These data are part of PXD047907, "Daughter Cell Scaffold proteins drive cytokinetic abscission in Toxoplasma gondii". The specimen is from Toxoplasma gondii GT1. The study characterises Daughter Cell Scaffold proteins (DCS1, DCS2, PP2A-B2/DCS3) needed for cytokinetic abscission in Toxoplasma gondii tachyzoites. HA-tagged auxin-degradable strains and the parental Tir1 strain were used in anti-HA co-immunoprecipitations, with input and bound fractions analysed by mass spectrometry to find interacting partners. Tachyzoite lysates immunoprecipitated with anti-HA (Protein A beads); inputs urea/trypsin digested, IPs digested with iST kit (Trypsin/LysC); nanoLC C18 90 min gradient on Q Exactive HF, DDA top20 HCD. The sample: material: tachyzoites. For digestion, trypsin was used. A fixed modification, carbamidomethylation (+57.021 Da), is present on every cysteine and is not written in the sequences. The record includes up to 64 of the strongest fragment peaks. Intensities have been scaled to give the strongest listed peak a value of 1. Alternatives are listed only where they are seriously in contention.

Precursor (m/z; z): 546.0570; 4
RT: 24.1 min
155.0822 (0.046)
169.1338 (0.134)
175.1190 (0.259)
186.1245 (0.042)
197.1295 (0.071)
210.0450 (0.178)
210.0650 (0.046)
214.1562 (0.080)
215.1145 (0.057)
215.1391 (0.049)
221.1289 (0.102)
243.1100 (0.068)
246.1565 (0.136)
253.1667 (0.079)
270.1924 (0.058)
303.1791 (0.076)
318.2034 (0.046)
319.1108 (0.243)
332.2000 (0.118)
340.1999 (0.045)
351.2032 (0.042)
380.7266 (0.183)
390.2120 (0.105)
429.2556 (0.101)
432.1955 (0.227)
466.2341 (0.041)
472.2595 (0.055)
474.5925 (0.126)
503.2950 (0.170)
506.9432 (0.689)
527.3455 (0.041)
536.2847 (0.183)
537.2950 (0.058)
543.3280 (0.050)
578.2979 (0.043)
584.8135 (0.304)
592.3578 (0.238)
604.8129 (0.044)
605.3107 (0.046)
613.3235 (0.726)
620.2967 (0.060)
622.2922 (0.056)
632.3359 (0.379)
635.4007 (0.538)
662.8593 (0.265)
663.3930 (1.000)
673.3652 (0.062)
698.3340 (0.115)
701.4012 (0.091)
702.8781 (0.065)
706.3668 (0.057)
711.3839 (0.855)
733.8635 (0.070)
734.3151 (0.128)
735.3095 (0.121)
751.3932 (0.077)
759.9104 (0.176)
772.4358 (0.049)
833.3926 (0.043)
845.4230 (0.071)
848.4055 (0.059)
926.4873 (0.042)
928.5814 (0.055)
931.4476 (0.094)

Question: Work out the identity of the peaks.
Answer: 155.0822 (int(GP)) | 169.1338 (int(PV-CO)) | 175.1190 (y(1)) | 197.1295 (int(PV)) | 243.1100 (int(GAN)) | 253.1667 (b(2)-NH3) | 270.1924 (b(2)) | 332.2000 (b(7)^2) | 351.2032 (int(PPVG)) | 380.7266 (b(8)^2) | 390.2120 (y(12)^3) | 429.2556 (b(9)^2) | 472.2595 (y(9)^2) | 474.5925 (y(15)^3) | 506.9432 (y(16)^3) | 527.3455 (y(4)) | 536.2847 (y(11)^2) | 584.8135 (y(12)^2) | 592.3578 (b(6)) | 604.8129 (y(13)-NH3^2) | 605.3107 (y(13)-NH3^2 iso1) | 613.3235 (y(13)^2) | 635.4007 (a(7)) | 662.8593 (y(14)^2) | 663.3930 (b(7)) | 702.8781 (y(15)-NH3^2) | 711.3839 (y(15)^2) | 751.3932 (y(16)-NH3^2) | 759.9104 (y(16)^2) | 926.4873 (y(9)-NH3)

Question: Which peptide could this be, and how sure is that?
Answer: LRPPAGAPPVGPGASSGANPVRR
Chance of being right: 99%

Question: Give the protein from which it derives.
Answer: Putative eukaryotic translation initiation factor (TGGT1_257350, S7W7S7), residues 802 to 824.

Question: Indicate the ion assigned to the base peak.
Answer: At m/z 663.3930: b(7), corresponding to the first 7 residues (LRPPAGA), charge 1+.